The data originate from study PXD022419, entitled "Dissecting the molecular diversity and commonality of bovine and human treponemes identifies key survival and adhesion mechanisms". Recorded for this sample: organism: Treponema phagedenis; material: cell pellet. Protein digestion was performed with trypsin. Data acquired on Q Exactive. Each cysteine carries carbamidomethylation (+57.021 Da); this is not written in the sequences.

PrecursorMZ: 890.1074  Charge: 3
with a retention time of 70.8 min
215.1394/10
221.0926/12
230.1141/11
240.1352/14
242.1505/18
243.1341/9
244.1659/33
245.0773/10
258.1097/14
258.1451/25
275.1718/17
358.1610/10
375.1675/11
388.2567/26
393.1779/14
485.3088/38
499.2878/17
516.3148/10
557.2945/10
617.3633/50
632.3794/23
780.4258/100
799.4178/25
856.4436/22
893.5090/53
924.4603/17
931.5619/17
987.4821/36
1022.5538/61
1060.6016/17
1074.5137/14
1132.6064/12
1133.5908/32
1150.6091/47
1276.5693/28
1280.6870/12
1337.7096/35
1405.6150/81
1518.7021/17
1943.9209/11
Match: AKLEDELGMSSDEIQEIYTQIQK
Match probability: 99%
Modified residues: none; Calculated mass: 2667.2949 Da; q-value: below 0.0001; Residues the ladder does not order: A1-D5, E6-L7, S11-D12, Q22-K23
Assignments: 215.1394 internal LE-CO, 230.1141 internal TQ, 242.1505 internal IQ, 243.1341 internal LE, 245.0773 internal ED, 258.1097 internal QE, 258.1451 y(2)-NH3, 275.1718 y(2), 358.1610 internal LED, 375.1675 internal YTQ-H2O, 388.2567 y(3), 393.1779 internal YTQ, 499.2878 y(4)-NH3, 516.3148 y(4), 557.2945 b(5), 617.3633 y(5), 780.4258 y(6), 799.4178 b(7), 856.4436 b(8), 893.5090 y(7), 987.4821 b(9), 1022.5538 y(8), 1074.5137 b(10), 1132.6064 y(9)-H2O, 1133.5908 y(9)-NH3, 1150.6091 y(9), 1276.5693 b(12), 1405.6150 b(13), 1518.7021 b(14)
Likely co-fragmented peptide: AVSWGGYESLVFPAAVK (2+), giving 485.3088 y(5), 632.3794 y(6), 931.5619 y(9), 1060.6016 y(10), 1280.6870 y(12), 1337.7096 y(13)